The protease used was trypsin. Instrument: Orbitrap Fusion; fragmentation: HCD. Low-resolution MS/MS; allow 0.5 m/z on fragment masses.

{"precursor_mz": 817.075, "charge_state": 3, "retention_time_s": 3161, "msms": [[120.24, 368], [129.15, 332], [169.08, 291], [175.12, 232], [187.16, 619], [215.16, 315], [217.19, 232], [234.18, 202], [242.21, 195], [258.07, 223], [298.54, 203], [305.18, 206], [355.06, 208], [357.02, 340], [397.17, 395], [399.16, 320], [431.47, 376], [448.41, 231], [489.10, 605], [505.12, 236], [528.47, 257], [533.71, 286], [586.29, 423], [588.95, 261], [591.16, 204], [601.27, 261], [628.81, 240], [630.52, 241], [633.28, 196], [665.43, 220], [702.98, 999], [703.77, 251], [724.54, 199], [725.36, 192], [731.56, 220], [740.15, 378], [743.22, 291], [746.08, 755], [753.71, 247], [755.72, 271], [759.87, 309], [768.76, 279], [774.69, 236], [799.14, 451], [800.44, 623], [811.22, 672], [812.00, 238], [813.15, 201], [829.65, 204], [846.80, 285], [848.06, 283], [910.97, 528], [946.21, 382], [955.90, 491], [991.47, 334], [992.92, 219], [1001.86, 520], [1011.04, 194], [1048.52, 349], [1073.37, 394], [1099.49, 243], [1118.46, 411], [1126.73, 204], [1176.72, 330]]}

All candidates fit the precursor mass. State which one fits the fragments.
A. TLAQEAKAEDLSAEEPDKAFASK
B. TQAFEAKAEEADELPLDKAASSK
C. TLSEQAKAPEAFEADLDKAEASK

C; TLSEQAKAPEAFEADLDKAEASK.

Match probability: 99%
Ions assigned: 234.18: y(2); 305.18: y(3); 505.12: y(5); 633.28: y(6); 489.10: y(9)²⁺; 1176.72: y(11); 588.95: y(11)²⁺; 846.80: y(16)²⁺; 946.21: y(18)²⁺; 1118.46: y(21)²⁺; 746.08: y(21)³⁺; 215.16: b(2); 630.52: b(6); 829.65: b(8); 528.47: b(10)²⁺; 1126.73: b(11); 1073.37: b(20)²⁺; 768.76: b(22)³⁺; 129.15: y(1)-H2O; 217.19: y(2)-NH3; 731.56: y(7)-NH3; 753.71: y(14)-H2O²⁺; 187.16: a(2); 431.47: b(4) or y(8)²⁺; 120.24: immonium F